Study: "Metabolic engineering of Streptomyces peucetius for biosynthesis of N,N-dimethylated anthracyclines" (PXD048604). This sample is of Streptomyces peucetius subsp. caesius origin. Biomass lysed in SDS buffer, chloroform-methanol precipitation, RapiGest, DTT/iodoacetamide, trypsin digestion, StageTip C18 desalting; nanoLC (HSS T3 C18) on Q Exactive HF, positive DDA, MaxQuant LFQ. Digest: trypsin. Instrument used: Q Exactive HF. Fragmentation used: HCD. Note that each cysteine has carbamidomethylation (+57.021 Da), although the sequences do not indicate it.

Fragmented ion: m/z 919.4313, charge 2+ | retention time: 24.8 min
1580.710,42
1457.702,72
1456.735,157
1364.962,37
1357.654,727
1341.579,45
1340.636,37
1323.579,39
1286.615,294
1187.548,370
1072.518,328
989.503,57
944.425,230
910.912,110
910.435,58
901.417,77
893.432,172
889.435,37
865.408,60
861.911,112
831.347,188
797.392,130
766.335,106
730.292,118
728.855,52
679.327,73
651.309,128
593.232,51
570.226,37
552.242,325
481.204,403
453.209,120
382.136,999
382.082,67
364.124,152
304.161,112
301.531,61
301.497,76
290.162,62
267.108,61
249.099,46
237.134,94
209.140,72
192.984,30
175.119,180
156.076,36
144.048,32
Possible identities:
#1 DEHVAVDKITHCEER [almost certain, 99%]
PTMs: only the fixed ones; Theoretical neutral mass: 1836.8425 Da; Bonds covered: 13 of 14; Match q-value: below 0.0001; Measured neutral mass: 1836.848 Da
Explained peaks:
175.12 → y1
304.16 → y2
593.23 → y4
730.29 → y5
831.35 → y6
944.43 → y7
1072.52 → y8
1187.55 → y9
1286.62 → y10
1357.65 → y11
679.33 → y11(2+)
1456.74 → y12
728.86 → y12(2+)
797.39 → y13(2+)
861.91 → y14(2+)
382.14 → b3
481.20 → b4
552.24 → b5
651.31 → b6
766.34 → b7
1340.64 → y11-NH3
364.12 → b3-H2O
989.50 → b9-H2O
453.21 → a4
910.91 → parent-NH3(2+)
209.14 → int(HV-CO)
237.13 → int(HV)
249.10 → int(EH-H2O)
267.11 → int(EH)